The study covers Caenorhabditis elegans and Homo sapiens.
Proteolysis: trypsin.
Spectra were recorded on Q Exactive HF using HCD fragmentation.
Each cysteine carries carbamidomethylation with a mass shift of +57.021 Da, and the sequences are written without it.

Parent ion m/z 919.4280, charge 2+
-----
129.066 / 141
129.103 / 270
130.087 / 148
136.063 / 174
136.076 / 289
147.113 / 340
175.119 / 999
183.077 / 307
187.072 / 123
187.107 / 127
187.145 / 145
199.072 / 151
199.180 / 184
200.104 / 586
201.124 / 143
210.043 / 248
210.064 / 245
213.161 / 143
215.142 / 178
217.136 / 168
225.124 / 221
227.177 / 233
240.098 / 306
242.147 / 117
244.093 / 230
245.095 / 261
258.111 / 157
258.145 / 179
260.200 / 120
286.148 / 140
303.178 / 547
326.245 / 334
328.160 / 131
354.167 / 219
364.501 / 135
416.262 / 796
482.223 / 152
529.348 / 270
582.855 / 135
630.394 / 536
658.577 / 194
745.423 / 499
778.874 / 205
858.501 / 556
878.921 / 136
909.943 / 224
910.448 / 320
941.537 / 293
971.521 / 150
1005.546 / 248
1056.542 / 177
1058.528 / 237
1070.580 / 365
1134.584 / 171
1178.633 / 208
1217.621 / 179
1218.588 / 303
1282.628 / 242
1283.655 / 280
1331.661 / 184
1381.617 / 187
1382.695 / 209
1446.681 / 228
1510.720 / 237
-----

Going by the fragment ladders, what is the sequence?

Given a precursor m/z of 919.4280 and a charge of 2+, the neutral mass equals 1836.841 Da.

Here is the y series, read from the C-terminus and starting from water plus a proton (19.018):
y1 175.119: +156.101 = R
y2 303.178: +128.059 = Q
y3 416.262: +113.084 = L/I
y4 529.348: +113.086 = L/I
y5 630.394: +101.046 = T
y6 745.423: +115.029 = D
y7 858.501: +113.078 = L/I
y8 1005.546: +147.045 = M(+15.99)
y9 1134.584: +129.038 = E
From the final y ion to the full peptide (MH+): 703.26 = an unresolved gap

Start at 1.007 (a proton) and follow the b series from the N-terminus:
b2 200.104: +199.097 = a gap, perhaps A + Q
b3 328.160: +128.056 = Q

The complement of y 1134.584 lies 376.11 from b 328.160: an unresolved gap

Combined: <gap 199.097>Q<gap 376.11>EM(ox)LDTLLQR. These steps give only the mass of each gap. I and L are not distinguished.

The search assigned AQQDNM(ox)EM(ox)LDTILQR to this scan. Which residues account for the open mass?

199.097 Da is AQ, whose residues add up to 199.096.
376.11 Da is DNM(ox), whose residues add up to 376.105.
The peptide's calculated mass is 1836.835 Da.

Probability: 99%
Interpreted peaks: 175.119 (y1); 183.077 (b2-NH3); 200.104 (b2); 286.148 (y2-NH3); 303.178 (y2); 328.160 (b3); 416.262 (y3); 529.348 (y4); 630.394 (y5); 745.423 (y6); 858.501 (y7); 941.537 (y8-CH4SO); 1005.546 (y8); 1070.580 (y9-CH4SO); 1134.584 (y9); 1217.621 (y10-CH4SO); 1331.661 (y11-CH4SO)